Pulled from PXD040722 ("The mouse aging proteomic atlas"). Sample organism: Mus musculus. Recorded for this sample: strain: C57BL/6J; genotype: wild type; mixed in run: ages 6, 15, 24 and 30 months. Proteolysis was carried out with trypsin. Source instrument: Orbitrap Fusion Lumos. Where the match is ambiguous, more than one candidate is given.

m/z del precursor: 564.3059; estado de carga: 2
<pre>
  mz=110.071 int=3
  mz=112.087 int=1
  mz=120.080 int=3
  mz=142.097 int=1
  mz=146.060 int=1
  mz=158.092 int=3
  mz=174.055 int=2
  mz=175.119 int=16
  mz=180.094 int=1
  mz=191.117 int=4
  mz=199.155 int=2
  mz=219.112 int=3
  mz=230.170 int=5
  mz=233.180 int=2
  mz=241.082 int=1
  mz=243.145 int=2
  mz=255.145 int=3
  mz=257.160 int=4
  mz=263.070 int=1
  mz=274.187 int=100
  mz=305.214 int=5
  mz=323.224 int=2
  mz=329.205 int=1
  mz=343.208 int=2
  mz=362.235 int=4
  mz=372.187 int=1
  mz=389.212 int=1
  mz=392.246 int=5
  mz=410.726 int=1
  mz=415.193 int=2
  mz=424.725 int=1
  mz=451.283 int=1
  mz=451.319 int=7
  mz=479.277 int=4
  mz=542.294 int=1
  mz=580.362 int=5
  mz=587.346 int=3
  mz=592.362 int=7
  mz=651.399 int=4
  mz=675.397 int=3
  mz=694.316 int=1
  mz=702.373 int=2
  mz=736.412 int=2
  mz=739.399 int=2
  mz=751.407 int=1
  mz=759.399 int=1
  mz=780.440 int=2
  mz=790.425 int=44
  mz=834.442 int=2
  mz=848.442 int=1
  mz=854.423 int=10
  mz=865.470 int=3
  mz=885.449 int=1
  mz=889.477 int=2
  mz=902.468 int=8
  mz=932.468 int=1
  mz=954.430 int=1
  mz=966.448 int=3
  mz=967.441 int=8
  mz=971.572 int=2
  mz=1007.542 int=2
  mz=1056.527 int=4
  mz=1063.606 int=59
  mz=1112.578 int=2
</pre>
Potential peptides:
* [TMTpro]-SSIM[Oxidation]DVR	near certain
Molecular formula: C40[13C]7H83N11[15N]2O16S
Share of listed intensity explained: 54%
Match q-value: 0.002
Observed mass: 1126.597 Da
Residues whose order the peaks leave open: none
Peak identities: 112.087 -> Imm-R-NH3, 158.092 -> y1-NH3, 175.119 -> y1, 257.160 -> y2-NH3, 263.070 -> int M[Oxidation]D, 274.187 -> y2, 305.214 -> whole tag, 372.187 -> y3-NH3, 389.212 -> y3, 392.246 -> b1, 451.283 -> a2, 479.277 -> b2, 592.362 -> b3, 675.397 -> b4-CH4SO, 739.399 -> b4, 790.425 -> b5-CH4SO, 854.423 -> b5